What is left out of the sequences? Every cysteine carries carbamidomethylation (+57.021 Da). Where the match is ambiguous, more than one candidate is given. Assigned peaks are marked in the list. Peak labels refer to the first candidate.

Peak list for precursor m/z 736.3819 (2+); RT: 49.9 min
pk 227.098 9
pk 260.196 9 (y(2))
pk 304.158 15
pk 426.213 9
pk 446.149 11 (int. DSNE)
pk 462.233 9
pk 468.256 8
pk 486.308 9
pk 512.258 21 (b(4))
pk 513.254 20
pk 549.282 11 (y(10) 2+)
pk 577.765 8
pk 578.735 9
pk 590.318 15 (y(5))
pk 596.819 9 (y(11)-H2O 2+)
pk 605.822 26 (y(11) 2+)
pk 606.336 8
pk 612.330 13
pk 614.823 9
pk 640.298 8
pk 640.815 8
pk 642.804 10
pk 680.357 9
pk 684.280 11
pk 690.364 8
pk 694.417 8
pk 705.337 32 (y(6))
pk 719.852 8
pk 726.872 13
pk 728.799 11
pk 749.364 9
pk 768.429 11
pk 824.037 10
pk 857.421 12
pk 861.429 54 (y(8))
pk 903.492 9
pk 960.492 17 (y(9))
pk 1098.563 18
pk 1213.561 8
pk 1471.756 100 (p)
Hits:
1) NFLHVGVDSNELK [confident]
Modifications: none
Theoretical neutral mass: 1470.7467 Da
Error: +1.7 ppm
Share of listed intensity explained: 51%
Backbone bonds with an ion: 7 of 12
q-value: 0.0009
Residues whose order the peaks leave open: N1-F2, G6-V7, S9-E11, L12-K13

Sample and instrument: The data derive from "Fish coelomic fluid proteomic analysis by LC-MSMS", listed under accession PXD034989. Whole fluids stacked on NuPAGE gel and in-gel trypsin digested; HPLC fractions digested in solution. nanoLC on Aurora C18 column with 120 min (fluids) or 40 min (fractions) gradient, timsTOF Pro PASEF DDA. Proteins were cut into peptides with trypsin. Instrument: timsTOF Pro.